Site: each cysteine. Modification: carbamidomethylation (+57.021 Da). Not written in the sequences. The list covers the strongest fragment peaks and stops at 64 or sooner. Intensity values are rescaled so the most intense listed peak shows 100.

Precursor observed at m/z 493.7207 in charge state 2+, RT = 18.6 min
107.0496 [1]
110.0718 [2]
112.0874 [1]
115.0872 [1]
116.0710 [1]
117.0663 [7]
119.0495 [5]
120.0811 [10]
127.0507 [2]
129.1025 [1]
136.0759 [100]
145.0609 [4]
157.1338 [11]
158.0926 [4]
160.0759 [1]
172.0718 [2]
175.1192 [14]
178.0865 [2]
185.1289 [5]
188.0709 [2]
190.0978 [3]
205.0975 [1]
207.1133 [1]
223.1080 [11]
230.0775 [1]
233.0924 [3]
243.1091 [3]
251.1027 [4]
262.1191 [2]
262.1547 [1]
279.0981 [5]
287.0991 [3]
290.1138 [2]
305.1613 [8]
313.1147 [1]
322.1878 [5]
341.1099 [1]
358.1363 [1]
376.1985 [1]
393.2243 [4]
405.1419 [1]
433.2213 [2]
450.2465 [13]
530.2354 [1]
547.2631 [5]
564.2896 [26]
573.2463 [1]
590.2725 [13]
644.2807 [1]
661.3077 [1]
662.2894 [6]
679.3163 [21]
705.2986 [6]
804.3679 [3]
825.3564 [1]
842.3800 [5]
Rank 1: GSYDNGAFR [99%]
Mods: none
Elemental formula: C42H59N13O15
Theoretical neutral mass: 985.4254 Da
Error: +1.5 ppm
Share of listed intensity explained: 80%
Measured neutral mass: 985.427 Da
Residues the ladder does not order: G1-S2
Identified fragments:
| m/z | ion |
|---|---|
| 112.0874 | immonium R-17 |
| 117.0663 | a2 |
| 120.0811 | immonium F |
| 127.0507 | b2-18 |
| 136.0759 | immonium Y |
| 145.0609 | b2 |
| 158.0926 | y1-17 |
| 172.0718 | int. NG |
| 175.1192 | y1 |
| 223.1080 | int. SY-28 |
| 230.0775 | int. DN |
| 233.0924 | int. SY-18 |
| 243.1091 | int. NGA |
| 251.1027 | int. SY |
| 279.0981 | int. YD |
| 287.0991 | int. DNG |
| 290.1138 | b3-18 |
| 305.1613 | y2-17 |
| 322.1878 | y2 |
| 358.1363 | int. DNGA |
| 376.1985 | y3-17 |
| 393.2243 | y3 |
| 405.1419 | b4-18 |
| 433.2213 | y4-17 |
| 450.2465 | y4 |
| 547.2631 | y5-17 |
| 564.2896 | y5 |
| 661.3077 | y6-18 |
| 662.2894 | y6-17 |
| 679.3163 | y6 |
| 825.3564 | y7-17 |
| 842.3800 | y7 |

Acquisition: Protein digestion was performed with trypsin. Data acquired on Q Exactive.